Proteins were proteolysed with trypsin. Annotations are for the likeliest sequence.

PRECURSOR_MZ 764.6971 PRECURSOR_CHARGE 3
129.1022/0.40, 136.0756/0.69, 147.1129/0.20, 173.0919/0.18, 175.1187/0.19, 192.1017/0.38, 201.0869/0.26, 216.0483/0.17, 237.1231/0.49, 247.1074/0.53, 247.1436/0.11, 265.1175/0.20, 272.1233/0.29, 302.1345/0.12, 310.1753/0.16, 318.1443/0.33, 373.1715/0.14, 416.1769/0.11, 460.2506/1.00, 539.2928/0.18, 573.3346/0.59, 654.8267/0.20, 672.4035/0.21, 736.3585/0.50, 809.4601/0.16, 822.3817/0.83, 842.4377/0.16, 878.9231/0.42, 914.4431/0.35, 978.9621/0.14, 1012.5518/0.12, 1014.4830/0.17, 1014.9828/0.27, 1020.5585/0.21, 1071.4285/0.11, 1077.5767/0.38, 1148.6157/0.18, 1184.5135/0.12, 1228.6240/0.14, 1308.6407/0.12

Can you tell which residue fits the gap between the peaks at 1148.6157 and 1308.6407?
The spacing comes out at 160.0250. That corresponds to cysteine (C) with carbamidomethylation, residue mass 160.0306.

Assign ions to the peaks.
y1 +R 175.1187; y4 +PTS 460.2506; y5 +L 573.3346; y6 +V 672.4035; y7 +H 809.4601; y9 +PN 1020.5585; y10 +G 1077.5767; y10^2+ 539.2928; y11 +A 1148.6157; y12 +C[Carbamidomethyl] 1308.6407; y12^2+ 654.8267; y13^2+ +Y 736.3585; y15^2+ +GD 822.3817; y16^2+ +L 878.9231; y17^2+ +A 914.4431; y18^2+ +E 978.9621; y19^2+ +A 1014.4830; b2 +YT 265.1175; b2-H2O 247.1074; b3-H2O 318.1443; a2 237.1231; int. TA 173.0919; int. AE 201.0869; int. AEA 272.1233; int. TAE 302.1345; int. TAEA 373.1715; immonium Y 136.0756; y19^2+ isotope 1014.9828

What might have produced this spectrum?
YTAEALGDYC[Carbamidomethyl]AGPNHVLPTSR (confidence 99%)

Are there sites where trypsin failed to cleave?
Missed sites: 0.